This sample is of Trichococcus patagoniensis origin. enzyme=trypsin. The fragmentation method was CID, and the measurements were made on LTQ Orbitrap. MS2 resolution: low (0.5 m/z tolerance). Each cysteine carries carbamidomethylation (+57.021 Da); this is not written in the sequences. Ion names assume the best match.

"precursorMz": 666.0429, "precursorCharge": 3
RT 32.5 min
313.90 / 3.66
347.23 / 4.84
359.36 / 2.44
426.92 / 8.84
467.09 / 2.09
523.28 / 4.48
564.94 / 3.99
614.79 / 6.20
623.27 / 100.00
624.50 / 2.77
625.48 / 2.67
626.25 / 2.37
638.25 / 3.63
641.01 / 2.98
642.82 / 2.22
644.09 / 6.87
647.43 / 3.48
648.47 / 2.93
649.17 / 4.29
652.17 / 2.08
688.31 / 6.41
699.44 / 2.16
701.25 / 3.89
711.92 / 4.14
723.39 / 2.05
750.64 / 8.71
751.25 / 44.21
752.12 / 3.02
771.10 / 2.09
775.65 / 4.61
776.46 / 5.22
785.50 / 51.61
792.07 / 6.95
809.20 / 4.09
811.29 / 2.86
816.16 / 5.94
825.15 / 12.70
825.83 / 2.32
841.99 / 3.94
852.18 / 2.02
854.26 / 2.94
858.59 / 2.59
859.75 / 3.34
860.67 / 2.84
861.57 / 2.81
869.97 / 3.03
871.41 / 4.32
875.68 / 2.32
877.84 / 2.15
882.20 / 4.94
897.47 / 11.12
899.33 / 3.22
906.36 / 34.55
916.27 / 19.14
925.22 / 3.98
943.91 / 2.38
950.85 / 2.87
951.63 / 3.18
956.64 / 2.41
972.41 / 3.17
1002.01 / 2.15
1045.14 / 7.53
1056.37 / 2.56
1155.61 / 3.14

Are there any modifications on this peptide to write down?
No.

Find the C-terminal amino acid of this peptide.
The residue is lysine (K).

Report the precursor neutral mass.
Evaluating 3 × (m/z − 1.00728) gives 1995.107 Da.

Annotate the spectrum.
313.90 b3, 426.92 b4, 523.28 y10²⁺, 623.27 y12²⁺, 652.17 b7, 688.31 y7, 701.25 y14²⁺, 751.25 b8, 752.12 b8 M+1, 785.50 y16²⁺, 825.15 b17²⁺, 852.18 b9, 897.47 y18-H2O²⁺, 906.36 y18²⁺, 916.27 b19-H2O²⁺

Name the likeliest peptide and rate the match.
#1 AIEIPAGVTVTQQGNAVTVK (almost certain)

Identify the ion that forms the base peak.
m/z 623.27 is due to y12²⁺, that is, the last 12 residues (TVTQQGNAVTVK), charge 2+.

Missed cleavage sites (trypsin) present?
No, none.

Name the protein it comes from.
Large ribosomal subunit protein uL6 (rplF, A0A2T5IP81), residues 8 to 27.

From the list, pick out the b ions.
b3, b4, b7, b8, b9 and b17.